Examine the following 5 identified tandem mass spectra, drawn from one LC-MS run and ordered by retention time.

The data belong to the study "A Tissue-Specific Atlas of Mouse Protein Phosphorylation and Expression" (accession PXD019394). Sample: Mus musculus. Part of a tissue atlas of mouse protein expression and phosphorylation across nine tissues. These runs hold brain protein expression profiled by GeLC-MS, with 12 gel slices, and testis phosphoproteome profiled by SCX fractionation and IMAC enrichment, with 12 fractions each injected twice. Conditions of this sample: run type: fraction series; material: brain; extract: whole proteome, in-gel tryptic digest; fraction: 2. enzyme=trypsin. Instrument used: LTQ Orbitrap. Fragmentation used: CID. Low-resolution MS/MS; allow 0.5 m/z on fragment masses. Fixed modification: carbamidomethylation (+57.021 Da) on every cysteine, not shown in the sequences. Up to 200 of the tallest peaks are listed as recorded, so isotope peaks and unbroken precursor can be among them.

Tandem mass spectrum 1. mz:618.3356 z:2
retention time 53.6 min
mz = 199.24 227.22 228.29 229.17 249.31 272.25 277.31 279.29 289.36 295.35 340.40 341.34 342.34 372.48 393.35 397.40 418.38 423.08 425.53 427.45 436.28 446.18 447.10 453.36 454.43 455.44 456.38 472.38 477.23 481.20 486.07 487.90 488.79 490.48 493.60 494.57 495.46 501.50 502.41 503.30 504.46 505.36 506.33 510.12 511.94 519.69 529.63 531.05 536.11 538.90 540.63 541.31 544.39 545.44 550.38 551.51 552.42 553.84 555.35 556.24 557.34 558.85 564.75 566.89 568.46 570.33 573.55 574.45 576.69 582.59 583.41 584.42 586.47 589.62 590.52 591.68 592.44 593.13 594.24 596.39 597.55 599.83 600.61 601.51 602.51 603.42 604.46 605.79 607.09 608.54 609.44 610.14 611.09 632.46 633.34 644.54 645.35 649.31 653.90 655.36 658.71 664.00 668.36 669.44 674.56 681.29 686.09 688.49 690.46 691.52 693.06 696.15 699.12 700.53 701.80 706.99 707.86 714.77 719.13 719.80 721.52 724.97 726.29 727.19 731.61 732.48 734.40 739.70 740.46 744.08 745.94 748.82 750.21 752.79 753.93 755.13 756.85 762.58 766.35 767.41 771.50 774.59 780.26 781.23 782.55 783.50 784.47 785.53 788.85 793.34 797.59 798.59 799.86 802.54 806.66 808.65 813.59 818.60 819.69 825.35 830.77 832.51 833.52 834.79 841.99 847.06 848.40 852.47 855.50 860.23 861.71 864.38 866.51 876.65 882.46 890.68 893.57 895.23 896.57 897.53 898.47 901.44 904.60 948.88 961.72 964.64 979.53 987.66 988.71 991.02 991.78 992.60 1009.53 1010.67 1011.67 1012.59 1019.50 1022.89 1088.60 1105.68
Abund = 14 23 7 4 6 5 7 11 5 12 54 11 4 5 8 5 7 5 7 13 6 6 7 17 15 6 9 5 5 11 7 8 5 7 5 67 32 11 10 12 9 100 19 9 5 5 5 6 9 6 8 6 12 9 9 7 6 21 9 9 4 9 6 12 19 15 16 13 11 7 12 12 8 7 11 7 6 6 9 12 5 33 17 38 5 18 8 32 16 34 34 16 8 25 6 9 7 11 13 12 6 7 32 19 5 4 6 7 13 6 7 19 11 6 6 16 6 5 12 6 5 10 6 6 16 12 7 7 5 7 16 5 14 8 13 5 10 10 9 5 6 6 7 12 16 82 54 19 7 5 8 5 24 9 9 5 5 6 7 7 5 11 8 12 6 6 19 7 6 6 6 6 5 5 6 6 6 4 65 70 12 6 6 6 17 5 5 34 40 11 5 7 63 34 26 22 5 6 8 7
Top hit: LLIIDYSENR, probability 0.99
Peak labels: 199.24 [a2], 227.22 [b2], 272.25 [y2-NH3], 289.36 [y2], 340.40 [b3], 418.38 [y3], 453.36 [b4], 505.36 [y4], 506.33 [y4 iso1], 568.46 [b5], 609.44 [p-H2O(2+)], 668.36 [y5], 731.61 [b6], 783.50 [y6], 784.47 [y6 iso1], 818.60 [b7], 896.57 [y7], 992.60 [y8-NH3], 1009.53 [y8], 1010.67 [y8 iso1], 1105.68 [y9-NH3]

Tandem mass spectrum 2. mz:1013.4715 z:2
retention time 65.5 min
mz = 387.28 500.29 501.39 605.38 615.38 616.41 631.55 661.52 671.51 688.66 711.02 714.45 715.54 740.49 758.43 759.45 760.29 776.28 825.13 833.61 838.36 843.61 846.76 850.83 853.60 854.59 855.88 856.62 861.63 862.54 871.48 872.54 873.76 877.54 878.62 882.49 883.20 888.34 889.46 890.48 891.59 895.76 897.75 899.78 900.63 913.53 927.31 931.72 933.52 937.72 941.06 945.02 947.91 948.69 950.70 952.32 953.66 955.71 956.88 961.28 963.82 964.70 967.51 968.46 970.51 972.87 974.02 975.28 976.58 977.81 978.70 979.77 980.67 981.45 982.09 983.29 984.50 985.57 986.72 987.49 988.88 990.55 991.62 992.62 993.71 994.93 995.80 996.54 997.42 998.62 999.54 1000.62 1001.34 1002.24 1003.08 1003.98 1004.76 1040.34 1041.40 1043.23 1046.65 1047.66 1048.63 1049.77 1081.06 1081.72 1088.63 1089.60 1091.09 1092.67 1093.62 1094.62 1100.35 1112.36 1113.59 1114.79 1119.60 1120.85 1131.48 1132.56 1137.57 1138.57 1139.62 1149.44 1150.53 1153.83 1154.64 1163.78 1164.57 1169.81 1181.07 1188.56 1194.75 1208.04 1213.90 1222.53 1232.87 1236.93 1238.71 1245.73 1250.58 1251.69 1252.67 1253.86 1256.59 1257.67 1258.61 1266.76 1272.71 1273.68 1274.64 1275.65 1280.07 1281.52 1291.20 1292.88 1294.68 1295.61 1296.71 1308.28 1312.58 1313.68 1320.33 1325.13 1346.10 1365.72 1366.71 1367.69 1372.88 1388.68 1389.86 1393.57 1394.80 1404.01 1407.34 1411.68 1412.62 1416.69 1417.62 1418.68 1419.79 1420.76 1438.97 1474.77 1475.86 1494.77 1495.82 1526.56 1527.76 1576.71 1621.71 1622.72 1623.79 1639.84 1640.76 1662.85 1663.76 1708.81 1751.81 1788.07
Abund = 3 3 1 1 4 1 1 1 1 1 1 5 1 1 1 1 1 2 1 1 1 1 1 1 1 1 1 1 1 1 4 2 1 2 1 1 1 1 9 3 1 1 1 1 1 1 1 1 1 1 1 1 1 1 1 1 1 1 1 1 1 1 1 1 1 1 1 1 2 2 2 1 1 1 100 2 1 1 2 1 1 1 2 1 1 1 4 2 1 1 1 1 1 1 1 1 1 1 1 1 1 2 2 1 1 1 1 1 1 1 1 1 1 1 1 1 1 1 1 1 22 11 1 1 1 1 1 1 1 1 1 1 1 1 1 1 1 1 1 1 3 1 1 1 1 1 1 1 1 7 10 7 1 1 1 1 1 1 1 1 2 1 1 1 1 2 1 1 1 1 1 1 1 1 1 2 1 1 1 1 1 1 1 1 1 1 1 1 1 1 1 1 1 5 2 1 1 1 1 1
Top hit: SDLSEEDLPYYVDLPDR, probability 0.99
Peak labels: 387.28 [y3], 500.29 [y4], 501.39 [y4 iso1], 615.38 [y5], 616.41 [y5 iso1], 714.45 [y6], 715.54 [y6 iso1], 871.48 [b8-H2O], 872.54 [b8-H2O iso1], 877.54 [y7], 878.62 [y7 iso1], 889.46 [b8], 890.48 [b8 iso1], 1137.57 [y9], 1138.57 [y9 iso1], 1250.58 [y10], 1251.69 [y10 iso1], 1312.58 [b11], 1313.68 [b11 iso1], 1365.72 [y11], 1366.71 [y11 iso1], 1411.68 [b12], 1412.62 [b12 iso1], 1639.84 [b14], 1640.76 [b14 iso1]

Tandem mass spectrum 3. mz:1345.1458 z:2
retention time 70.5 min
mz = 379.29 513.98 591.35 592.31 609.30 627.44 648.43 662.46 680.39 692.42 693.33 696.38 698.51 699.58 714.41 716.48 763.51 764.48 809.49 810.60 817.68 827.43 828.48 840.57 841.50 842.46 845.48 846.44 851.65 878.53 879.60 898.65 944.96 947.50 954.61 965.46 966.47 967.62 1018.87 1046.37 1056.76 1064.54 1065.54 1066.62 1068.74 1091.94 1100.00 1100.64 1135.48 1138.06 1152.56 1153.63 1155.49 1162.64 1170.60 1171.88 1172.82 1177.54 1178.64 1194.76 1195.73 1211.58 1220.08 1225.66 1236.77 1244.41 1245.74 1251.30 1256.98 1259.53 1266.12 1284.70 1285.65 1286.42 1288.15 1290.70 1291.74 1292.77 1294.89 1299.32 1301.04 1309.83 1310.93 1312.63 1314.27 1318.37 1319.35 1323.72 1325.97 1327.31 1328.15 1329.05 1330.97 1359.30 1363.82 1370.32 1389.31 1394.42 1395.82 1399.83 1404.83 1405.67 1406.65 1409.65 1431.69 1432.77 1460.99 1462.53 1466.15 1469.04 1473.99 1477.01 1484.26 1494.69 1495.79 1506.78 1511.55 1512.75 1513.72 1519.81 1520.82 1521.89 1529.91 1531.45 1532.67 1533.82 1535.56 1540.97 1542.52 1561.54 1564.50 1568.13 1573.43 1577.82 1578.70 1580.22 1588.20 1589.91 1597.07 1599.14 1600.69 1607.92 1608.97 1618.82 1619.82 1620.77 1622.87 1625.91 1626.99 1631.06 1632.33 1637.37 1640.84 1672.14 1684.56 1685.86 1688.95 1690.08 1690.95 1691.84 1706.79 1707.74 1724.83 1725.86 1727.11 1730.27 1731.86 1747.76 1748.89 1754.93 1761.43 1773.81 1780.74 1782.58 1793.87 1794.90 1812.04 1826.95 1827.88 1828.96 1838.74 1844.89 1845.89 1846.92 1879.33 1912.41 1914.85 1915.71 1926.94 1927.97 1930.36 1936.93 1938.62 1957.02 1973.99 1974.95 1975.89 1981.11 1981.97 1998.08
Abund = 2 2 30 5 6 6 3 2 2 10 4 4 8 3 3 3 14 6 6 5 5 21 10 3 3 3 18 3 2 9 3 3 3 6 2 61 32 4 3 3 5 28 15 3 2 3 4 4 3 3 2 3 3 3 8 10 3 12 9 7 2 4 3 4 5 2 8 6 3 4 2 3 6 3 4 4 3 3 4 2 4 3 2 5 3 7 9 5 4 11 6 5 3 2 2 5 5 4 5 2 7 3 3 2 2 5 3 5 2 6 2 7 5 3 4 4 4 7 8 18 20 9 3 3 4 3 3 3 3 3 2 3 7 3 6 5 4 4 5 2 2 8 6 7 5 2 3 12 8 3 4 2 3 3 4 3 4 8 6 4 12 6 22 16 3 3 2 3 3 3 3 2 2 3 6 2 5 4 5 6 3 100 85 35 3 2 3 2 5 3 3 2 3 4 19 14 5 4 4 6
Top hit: AETITEAEPEVDNLLVSDATPDGFR, probability 0.99
Peak labels: 379.29 [y3], 591.35 [y5], 592.31 [y5 iso1], 627.44 [b6-H2O], 692.42 [y6], 693.33 [y6 iso1], 716.48 [b7], 763.51 [y7], 764.48 [y7 iso1], 827.43 [b8-H2O], 828.48 [b8-H2O iso1], 845.48 [b8], 846.44 [b8 iso1], 878.53 [y8], 879.60 [y8 iso1], 947.50 [y9-H2O], 965.46 [y9], 966.47 [y9 iso1], 1064.54 [y10], 1065.54 [y10 iso1], 1152.56 [b11-H2O], 1170.60 [b11], 1177.54 [y11], 1178.64 [y11 iso1], 1285.65 [b12], 1290.70 [y12], 1291.74 [y12 iso1], 1404.83 [y13], 1405.67 [y13 iso1], 1512.75 [b14], 1513.72 [b14 iso1], 1519.81 [y14], 1520.82 [y14 iso1], 1607.92 [b15-H2O], 1608.97 [b15-H2O iso1], 1618.82 [y15], 1619.82 [y15 iso1], 1625.91 [b15], 1626.99 [b15 iso1], 1706.79 [b16-H2O], 1707.74 [b16-H2O iso1], 1724.83 [b16], 1725.86 [b16 iso1], 1812.04 [b17], 1826.95 [y17-H2O], 1844.89 [y17], 1845.89 [y17 iso1], 1926.94 [b18], 1927.97 [b18 iso1], 1973.99 [y18], 1974.95 [y18 iso1], 1998.08 [b19]

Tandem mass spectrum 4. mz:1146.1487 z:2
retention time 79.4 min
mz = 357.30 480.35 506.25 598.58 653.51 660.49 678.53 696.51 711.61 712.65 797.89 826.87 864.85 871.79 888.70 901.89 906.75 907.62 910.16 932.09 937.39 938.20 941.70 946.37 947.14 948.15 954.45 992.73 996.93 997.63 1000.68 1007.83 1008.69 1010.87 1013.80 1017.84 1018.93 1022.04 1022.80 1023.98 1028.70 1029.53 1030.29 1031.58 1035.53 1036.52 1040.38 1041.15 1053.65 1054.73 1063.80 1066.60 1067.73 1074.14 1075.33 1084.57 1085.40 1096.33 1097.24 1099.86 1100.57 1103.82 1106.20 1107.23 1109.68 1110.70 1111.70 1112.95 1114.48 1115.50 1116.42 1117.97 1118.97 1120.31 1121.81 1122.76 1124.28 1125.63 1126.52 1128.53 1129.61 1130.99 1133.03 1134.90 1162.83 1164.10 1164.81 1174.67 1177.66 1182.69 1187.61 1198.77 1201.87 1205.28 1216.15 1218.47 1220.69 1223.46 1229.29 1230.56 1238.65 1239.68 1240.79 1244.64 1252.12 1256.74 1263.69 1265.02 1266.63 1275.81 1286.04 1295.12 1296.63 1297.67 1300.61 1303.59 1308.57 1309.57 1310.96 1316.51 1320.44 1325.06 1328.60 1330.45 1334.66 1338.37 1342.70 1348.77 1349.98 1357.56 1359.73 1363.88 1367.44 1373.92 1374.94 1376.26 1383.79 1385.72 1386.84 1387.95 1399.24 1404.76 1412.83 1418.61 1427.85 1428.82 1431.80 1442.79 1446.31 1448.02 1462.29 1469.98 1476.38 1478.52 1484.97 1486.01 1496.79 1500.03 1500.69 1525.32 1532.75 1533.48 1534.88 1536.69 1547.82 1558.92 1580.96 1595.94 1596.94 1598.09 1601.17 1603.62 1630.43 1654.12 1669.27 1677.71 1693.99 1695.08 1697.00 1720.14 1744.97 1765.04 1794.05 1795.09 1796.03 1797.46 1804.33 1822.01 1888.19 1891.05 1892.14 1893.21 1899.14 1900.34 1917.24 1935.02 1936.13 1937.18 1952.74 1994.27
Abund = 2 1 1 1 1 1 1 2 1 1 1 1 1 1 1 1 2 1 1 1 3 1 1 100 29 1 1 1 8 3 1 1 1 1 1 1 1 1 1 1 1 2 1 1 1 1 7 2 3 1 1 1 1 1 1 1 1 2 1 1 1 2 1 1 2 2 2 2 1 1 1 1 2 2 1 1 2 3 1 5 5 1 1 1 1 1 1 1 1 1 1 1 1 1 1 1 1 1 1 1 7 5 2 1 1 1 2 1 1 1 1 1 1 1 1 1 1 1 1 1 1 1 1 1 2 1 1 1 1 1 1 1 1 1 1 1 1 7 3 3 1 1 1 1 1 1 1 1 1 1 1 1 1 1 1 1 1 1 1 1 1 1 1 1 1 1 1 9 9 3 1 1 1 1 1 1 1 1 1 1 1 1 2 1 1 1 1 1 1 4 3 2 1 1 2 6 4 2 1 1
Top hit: VISTPPTPIFPISDDIGAIPIK, probability 0.99
Peak labels: 946.37 [y18(2+)], 1053.65 [b10], 1054.73 [b10 iso1], 1238.65 [y12], 1239.68 [y12 iso1], 1385.72 [y13], 1386.84 [y13 iso1], 1595.94 [y15], 1596.94 [y15 iso1], 1891.05 [y18], 1892.14 [y18 iso1], 1935.02 [b19], 1936.13 [b19 iso1]

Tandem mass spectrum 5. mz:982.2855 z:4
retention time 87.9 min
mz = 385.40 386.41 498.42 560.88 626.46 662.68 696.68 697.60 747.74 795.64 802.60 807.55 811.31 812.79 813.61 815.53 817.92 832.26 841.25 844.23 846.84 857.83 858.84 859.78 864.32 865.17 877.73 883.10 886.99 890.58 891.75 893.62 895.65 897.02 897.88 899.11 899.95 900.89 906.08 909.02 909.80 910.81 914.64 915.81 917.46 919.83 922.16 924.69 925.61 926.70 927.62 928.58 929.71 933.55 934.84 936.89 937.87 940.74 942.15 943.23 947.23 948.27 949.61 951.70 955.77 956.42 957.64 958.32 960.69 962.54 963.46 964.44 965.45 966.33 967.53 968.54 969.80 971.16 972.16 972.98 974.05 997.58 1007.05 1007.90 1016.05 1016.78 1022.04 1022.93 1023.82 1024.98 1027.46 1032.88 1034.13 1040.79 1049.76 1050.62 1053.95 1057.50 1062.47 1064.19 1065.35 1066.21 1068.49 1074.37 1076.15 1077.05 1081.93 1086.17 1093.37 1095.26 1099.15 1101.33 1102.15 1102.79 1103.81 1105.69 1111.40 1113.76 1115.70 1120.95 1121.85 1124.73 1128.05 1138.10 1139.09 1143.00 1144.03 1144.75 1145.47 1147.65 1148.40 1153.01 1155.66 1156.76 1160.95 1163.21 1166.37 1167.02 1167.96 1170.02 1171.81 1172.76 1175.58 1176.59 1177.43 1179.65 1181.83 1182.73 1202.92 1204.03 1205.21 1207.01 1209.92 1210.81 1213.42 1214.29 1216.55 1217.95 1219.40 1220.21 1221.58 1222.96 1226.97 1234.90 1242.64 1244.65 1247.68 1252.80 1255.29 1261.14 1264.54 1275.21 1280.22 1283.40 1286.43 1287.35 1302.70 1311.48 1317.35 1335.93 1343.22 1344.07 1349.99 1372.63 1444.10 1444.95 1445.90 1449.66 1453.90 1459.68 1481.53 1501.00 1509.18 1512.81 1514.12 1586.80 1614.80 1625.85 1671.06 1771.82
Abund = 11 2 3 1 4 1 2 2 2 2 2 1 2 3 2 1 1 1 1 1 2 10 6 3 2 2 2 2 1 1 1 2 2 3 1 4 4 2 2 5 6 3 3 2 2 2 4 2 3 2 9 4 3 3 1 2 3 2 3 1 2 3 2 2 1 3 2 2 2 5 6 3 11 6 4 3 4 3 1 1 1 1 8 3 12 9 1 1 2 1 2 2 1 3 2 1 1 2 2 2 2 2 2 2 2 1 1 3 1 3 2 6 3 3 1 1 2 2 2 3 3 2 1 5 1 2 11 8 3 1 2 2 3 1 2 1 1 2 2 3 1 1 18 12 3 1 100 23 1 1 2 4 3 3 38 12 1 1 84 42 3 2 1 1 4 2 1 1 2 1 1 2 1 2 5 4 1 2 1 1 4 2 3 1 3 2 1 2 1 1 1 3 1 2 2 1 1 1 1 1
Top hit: SAPVLIHTSKPFLPDIVLTPLSDELSDIDDAQILPR, probability 0.99
Peak labels: 385.40 [y3], 386.41 [y3 iso1], 498.42 [y4], 626.46 [y5], 857.83 [b24(3+)], 927.62 [y8], 928.58 [y8 iso1], 965.45 [b18(2+)], 1016.05 [b19(2+)], 1016.78 [b10-H2O], 1144.03 [b32(3+)], 1155.66 [y10], 1156.76 [y10 iso1], 1219.40 [y22(2+) or b34(3+)], 1242.64 [y11], 1286.43 [b24(2+)]